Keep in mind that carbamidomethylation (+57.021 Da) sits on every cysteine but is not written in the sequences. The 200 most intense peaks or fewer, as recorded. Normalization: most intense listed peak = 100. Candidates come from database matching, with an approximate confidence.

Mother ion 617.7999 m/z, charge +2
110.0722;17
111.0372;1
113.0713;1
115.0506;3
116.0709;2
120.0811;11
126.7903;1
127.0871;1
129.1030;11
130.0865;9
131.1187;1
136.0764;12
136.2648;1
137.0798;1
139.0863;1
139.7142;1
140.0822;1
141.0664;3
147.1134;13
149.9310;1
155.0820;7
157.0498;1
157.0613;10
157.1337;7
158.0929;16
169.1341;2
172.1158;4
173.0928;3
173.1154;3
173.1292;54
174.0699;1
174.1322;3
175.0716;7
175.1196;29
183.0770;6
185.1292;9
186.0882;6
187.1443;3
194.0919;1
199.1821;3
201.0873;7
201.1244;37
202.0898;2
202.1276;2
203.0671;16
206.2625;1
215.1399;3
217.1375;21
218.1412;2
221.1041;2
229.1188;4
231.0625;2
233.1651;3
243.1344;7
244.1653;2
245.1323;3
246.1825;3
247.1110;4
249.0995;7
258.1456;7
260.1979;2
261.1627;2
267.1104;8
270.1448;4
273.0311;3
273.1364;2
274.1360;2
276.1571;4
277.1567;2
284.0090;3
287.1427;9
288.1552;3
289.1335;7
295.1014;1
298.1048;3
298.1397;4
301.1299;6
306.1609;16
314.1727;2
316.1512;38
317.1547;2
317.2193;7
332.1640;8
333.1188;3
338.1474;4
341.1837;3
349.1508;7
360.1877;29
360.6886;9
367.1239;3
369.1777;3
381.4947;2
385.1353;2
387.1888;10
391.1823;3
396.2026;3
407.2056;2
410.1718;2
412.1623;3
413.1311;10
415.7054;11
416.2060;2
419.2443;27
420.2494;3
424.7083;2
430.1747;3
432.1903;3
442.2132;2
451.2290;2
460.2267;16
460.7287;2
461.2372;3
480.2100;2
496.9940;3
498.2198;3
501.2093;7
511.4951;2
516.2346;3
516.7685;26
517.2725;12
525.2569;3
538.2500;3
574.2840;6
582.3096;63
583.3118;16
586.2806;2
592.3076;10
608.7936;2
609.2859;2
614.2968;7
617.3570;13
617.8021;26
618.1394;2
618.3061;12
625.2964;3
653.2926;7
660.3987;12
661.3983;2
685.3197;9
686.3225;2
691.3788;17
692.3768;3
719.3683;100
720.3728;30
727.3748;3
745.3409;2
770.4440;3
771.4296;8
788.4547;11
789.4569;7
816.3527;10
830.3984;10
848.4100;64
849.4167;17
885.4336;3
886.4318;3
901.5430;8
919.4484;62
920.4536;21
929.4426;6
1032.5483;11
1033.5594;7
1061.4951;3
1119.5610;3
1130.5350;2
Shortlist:
  SDLAQ(+0.98)HYLMR 0.99
Monoisotopic mass: 1233.5812 Da
Error: +3.3 ppm
Explained intensity: 64%
Taxon: Homo sapiens
Ions assigned:
175.1196 → y1
306.1609 → y2
419.2443 → y3
582.3096 → y4
719.3683 → y5
360.1877 → y5++
848.4100 → y6
424.7083 → y6++
919.4484 → y7
460.2267 → y7++
516.7685 → y8++
574.2840 → y9++
203.0671 → b2
316.1512 → b3
387.1888 → b4
516.2346 → b5
653.2926 → b6
816.3527 → b7
929.4426 → b8
158.0929 → y1-NH3
289.1335 → y2-NH3
1130.5350 → y9-NH3
298.1397 → b3-H2O
369.1777 → b4-H2O
498.2198 → b5-H2O
175.0716 → a2
288.1552 → a3
625.2964 → a6
608.7936 → precursor-H2O++
609.2859 → precursor-NH3++
617.8021 → precursor++
157.1337 → internal LA-CO
173.0928 → internal AQ(+0.98)-CO
185.1292 → internal LA
201.0873 → internal AQ(+0.98)
201.1244 → internal DL-CO
217.1375 → internal LM-CO
229.1188 → internal DL
245.1323 → internal LM
267.1104 → internal Q(+0.98)H
273.1364 → internal HY-CO
277.1567 → internal YL
301.1299 → internal HY
314.1727 → internal LAQ(+0.98)
338.1474 → internal AQ(+0.98)H
430.1747 → internal Q(+0.98)HY
451.2290 → internal LAQ(+0.98)H
501.2093 → internal AQ(+0.98)HY
110.0722 → Imm-H
136.0764 → Imm-Y
137.0798 → Imm-Y isotope
202.0898 → internal AQ(+0.98) isotope
202.1276 → internal DL-CO isotope
218.1412 → internal LM-CO isotope
317.1547 → b3 isotope
360.6886 → y5++ isotope
420.2494 → y3 isotope
460.7287 → y7++ isotope
517.2725 → y8++ isotope
583.3118 → y4 isotope
618.3061 → precursor++ isotope
720.3728 → y5 isotope
849.4167 → y6 isotope
920.4536 → y7 isotope

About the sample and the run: The analysed material came from Homo sapiens. Fragmentation by HCD.